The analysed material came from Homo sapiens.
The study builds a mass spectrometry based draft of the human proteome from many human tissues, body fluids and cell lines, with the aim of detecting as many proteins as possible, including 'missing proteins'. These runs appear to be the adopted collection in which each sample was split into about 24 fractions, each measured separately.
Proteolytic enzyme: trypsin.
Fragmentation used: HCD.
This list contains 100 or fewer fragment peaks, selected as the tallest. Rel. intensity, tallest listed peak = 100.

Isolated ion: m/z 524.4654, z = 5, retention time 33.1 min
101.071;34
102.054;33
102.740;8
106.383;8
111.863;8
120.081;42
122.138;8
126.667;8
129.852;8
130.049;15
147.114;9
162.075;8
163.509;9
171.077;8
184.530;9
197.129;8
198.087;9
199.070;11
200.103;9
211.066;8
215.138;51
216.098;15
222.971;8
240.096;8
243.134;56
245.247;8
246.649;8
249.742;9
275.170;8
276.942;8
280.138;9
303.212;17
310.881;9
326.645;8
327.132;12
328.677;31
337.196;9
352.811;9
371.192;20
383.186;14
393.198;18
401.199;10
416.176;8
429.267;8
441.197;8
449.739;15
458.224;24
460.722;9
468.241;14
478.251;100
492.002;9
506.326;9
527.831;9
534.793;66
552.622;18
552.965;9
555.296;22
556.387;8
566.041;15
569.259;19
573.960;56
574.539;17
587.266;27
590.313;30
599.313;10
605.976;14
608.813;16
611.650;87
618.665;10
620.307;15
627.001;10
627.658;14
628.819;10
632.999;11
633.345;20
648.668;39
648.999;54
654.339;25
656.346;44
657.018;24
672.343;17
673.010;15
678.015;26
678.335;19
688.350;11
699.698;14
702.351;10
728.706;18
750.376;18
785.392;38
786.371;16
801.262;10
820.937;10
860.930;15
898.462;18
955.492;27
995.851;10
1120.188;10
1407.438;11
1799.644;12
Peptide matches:
* LEQSEAQLGRGSFM[Oxidation]LGLETHDRK - 0.99
Precursor mass error: -0.5 ppm | Share of listed intensity explained: 57% | Bonds covered: 17 of 22 | Protein's organism: Homo sapiens | Order taken from the database: L1-E2, G9-S12, H20-D21
Annotation:
147.114	y1
303.212	y2
555.296	y4
656.346	y5
328.677	y5²⁺
785.392	y6
393.198	y6²⁺
898.462	y7
449.739	y7²⁺
955.492	y8
478.251	y8²⁺
534.793	y9²⁺
573.960	y15³⁺
611.650	y16³⁺
654.339	y17³⁺
678.015	y18³⁺
243.134	b2
371.192	b3
458.224	b4
587.266	b5
786.371	b7
628.819	b12²⁺
702.351	b13²⁺
860.930	b16²⁺
599.313	y10-H2O²⁺
441.197	b4-NH3
569.259	b5-H2O
620.307	b12-NH3²⁺
215.138	a2
198.087	int(QS-H2O)
200.103	int(AQ)
216.098	int(QS)
401.199	int(GLET)
416.176	int(QSEA)
101.071	imm. Q
102.054	imm. E
120.081	imm. F